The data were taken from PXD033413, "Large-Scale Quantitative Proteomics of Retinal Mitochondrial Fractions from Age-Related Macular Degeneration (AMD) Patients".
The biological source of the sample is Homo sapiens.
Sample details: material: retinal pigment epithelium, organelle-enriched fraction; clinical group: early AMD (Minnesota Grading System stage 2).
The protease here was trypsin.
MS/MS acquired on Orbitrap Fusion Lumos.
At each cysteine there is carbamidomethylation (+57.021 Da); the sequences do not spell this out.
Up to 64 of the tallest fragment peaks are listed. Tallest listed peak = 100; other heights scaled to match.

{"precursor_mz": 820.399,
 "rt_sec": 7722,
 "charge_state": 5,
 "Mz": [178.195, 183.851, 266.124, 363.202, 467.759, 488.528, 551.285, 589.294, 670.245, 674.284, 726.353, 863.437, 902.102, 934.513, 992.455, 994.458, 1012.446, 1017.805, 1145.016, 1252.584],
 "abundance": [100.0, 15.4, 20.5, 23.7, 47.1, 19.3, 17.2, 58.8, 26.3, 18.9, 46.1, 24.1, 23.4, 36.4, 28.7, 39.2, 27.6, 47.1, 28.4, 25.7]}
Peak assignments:
- y3, 363.202
- y5, 589.294
- y6, 726.353
- y8, 992.455
- y18++, 1012.446
- y20++, 1145.016
- y27+++, 1017.805
- b8, 934.513
- b8++, 467.759
- internal HQ, 266.124
Sequence: KHQVLEQALADYAQTIHQLAASSQDMIDHEHPESTR (0.60)